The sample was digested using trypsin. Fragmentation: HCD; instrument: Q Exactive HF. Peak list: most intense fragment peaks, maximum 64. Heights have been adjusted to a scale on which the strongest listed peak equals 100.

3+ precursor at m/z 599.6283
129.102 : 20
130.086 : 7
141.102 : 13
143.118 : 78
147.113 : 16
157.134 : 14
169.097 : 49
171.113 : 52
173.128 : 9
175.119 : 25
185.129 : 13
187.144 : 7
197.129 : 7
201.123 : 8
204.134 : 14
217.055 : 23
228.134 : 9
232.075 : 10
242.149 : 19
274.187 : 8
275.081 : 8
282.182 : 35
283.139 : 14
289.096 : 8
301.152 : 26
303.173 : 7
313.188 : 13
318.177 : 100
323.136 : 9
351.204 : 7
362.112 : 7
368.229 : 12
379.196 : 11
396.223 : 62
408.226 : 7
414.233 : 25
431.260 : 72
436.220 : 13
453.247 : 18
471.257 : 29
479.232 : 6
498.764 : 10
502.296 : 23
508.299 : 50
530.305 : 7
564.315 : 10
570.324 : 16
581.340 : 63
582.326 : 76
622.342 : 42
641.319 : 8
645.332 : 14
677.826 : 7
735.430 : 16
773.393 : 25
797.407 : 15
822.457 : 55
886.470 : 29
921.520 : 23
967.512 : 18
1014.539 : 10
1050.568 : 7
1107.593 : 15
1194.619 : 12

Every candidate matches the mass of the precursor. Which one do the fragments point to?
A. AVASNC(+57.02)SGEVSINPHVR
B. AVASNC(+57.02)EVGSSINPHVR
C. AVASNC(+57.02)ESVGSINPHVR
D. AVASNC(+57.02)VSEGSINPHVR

A, sequence AVASNC(+57.02)SGEVSINPHVR. Number of matched b and y ions: 13 for A, 10 for B, 10 for C and 10 for D.

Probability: 99%
Fragment assignments: [(143.118, "a2+"), (171.113, "b2+"), (175.119, "y1+"), (242.149, "b3+"), (274.187, "y2+"), (362.112, "int(SNC(+57.02))"), (414.233, "int(VSIN)"), (508.299, "y4+"), (622.342, "y5+"), (677.826, "y12++"), (735.430, "y6+"), (822.457, "y7+"), (921.520, "y8+"), (1050.568, "y9+"), (1107.593, "y10+"), (1194.619, "y11+")]